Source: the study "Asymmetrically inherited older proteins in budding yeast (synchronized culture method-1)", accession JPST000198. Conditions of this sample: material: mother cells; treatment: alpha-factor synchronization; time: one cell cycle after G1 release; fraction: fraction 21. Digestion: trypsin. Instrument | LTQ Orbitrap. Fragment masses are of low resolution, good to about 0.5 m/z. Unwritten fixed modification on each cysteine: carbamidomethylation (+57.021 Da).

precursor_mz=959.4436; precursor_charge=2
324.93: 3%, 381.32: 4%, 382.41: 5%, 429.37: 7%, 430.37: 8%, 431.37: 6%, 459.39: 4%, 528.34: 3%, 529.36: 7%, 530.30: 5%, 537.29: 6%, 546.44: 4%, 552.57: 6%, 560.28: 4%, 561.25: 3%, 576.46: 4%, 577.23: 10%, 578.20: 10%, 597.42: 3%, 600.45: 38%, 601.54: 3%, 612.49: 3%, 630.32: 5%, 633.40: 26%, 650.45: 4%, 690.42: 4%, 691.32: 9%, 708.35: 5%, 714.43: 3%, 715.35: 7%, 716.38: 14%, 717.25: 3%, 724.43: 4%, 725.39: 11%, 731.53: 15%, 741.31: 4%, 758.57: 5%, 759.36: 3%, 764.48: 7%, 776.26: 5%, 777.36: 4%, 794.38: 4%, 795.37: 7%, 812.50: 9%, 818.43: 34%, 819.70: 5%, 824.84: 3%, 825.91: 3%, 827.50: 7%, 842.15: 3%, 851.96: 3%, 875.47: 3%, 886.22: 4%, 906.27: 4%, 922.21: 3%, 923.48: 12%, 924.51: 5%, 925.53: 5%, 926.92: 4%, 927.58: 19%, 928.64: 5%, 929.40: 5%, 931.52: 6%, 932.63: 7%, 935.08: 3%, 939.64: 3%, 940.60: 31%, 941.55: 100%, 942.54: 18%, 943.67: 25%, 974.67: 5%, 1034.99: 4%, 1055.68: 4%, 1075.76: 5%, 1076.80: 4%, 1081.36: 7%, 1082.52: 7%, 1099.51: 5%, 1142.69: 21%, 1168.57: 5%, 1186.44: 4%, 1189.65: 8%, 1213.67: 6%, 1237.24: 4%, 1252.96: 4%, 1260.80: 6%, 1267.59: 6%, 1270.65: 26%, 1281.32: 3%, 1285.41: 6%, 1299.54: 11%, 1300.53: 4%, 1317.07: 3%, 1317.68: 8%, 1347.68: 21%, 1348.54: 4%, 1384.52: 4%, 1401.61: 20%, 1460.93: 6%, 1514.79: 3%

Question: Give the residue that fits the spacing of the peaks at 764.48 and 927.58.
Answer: Here the gap is 163.10, a match for tyrosine (Y) with its residue mass of 163.06.

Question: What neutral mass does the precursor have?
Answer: Using (m/z − 1.00728) × 2, the mass is 1916.873 Da.

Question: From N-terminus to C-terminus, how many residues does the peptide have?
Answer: 18 residues long.

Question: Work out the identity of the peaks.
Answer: {"y4": 459.39, "y5-17": 529.36, "y5": 546.44, "b6-18": 630.32, "y6": 633.40, "y7": 764.48, "y8": 927.58, "y8 M+1": 928.64, "y9": 1055.68, "y10": 1142.69, "y11": 1213.67, "b12-18": 1267.59, "y12": 1270.65, "y13": 1401.61, "y14": 1514.79}

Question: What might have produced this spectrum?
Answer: TNSTIMGASQYMSSNGLR
Estimated probability: 99%
Other contenders: none in contention

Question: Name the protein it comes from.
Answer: Negative growth regulatory protein NGR1 (NGR1, P32831), residues 439 to 456.

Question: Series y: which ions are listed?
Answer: y4, y5, y6, y7, y8, y9, y10, y11, y12, y13 and y14.

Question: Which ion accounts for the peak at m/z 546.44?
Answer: The ion y5 accounts for m/z 546.44: the last 5 residues (SNGLR), charge 1+.